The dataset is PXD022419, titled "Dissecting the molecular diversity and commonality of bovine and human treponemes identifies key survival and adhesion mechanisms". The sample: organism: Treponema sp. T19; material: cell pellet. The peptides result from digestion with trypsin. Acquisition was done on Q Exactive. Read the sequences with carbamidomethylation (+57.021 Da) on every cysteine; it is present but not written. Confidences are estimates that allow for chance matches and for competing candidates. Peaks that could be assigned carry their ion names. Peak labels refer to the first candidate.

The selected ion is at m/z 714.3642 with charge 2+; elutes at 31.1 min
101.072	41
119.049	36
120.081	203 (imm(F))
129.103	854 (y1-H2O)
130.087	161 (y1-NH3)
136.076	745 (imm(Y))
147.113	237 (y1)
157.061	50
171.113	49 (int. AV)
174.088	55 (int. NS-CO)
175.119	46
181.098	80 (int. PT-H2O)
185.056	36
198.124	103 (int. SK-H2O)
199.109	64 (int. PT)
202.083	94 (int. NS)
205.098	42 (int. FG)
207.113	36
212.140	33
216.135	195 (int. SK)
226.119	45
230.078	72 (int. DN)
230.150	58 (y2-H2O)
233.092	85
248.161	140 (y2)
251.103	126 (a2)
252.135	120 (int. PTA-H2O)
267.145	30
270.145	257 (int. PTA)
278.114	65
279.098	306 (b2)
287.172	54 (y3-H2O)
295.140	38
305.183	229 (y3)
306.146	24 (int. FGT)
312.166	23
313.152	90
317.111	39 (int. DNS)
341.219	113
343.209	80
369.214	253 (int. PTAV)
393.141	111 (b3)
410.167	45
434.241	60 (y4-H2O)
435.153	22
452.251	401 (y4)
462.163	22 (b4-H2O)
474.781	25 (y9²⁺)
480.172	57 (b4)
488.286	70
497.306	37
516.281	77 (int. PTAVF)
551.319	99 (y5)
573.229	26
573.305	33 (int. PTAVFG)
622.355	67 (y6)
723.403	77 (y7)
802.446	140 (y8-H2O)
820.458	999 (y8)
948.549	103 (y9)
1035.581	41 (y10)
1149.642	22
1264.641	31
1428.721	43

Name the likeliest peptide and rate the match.
1. YDNSKPTAVFGTK (0.99)

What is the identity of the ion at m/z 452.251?
mz=452.251; ion=y4; description=the last 4 residues (FGTK), charge 1+

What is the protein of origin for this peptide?
Ig-like domain-containing protein (HMPREF9195_01375, A0AA87TGB8, Treponema medium), residues 548 to 560.